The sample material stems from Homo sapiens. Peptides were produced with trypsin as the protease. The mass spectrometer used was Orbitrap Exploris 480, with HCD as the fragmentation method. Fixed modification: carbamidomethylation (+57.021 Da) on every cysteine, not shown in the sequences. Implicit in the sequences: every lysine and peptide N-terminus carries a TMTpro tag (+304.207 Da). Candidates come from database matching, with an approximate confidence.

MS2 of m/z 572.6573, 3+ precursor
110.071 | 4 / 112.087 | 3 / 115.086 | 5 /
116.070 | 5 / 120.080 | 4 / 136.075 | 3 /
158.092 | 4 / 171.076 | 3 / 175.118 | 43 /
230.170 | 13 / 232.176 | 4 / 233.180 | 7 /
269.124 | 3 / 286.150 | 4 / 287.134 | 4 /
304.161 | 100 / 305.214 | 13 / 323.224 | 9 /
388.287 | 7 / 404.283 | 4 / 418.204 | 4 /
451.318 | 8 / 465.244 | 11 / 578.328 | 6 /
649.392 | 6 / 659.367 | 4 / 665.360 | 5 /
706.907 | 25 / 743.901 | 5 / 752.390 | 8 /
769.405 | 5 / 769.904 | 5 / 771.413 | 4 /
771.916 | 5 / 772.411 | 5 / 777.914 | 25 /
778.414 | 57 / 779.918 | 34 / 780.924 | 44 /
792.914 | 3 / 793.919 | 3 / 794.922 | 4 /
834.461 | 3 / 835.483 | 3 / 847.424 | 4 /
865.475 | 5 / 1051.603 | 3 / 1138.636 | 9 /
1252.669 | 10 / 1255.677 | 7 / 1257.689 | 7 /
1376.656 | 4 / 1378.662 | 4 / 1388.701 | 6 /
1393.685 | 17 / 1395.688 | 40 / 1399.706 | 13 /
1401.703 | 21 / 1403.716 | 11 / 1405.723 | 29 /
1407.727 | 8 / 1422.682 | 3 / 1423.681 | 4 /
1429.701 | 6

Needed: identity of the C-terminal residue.
Arginine (R)

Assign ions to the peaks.
175.118  y1
304.161  y2
1051.603  y6
1138.636  y7
465.244  b1
578.328  b2
665.360  b3
752.390  b4
865.475  b5
649.392  b6 2+
706.907  b7 2+
158.092  y1-NH3
286.150  y2-H2O
287.134  y2-NH3
834.461  y4-NH3
112.087  imm R-NH3
305.214  cleaved tag

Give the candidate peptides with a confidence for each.
* CLSSLKDER [0.99]

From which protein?
6-phosphogluconate dehydrogenase, decarboxylating (PGD, P52209), residues 289 to 297.

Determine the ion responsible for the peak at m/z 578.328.
The peak at m/z 578.328 is the ion b2, which here means the first 2 residues (CL), charge 1+.

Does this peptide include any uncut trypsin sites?
Cleavage was missed after K6, for a total of 1.

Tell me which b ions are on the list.
b1, b2, b3, b4, b5, b6 and b7.